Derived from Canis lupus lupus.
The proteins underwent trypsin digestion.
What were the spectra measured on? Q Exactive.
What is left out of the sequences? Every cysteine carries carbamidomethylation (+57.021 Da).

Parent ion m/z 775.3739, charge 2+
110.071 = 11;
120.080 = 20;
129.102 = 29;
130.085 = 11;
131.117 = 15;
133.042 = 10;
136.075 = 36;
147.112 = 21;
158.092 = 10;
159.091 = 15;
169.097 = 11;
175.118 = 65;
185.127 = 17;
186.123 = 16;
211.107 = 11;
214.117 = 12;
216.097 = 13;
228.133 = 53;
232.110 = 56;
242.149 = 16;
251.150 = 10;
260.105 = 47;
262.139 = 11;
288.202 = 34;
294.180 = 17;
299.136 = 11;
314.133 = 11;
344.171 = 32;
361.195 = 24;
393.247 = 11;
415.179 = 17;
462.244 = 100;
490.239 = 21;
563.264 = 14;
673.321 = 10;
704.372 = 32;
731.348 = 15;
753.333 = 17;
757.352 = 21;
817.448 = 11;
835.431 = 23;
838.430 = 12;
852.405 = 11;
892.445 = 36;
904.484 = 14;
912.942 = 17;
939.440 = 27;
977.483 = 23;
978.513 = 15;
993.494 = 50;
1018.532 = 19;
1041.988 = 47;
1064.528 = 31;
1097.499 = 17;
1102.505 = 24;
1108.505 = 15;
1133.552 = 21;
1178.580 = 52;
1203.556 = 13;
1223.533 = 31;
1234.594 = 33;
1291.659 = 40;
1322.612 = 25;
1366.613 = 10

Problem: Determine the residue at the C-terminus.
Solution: K = lysine.

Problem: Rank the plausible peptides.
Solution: INVDDEDNEIVFK 99%

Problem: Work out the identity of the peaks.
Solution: 120.08 -> immonium F; 129.10 -> y1-18; 130.09 -> y1-17; 147.11 -> y1; 211.11 -> b2-17; 228.13 -> b2; 294.18 -> y2; 393.25 -> y3; 993.49 -> y8; 1108.51 -> y9; 1223.53 -> y10; 1322.61 -> y11

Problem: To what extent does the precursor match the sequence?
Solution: Calc. m/z 775.3727, error +1.6 ppm.

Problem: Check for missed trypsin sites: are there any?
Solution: No, none.

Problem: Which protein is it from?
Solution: Nucleolar protein interacting with the FHA domain of MKI67 (NIFK, A0A8P0N7I1), residues 360 to 372 (other genes whose proteins hold it: 1).

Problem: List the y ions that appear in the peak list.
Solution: y1, y2, y3, y8, y9, y10 and y11.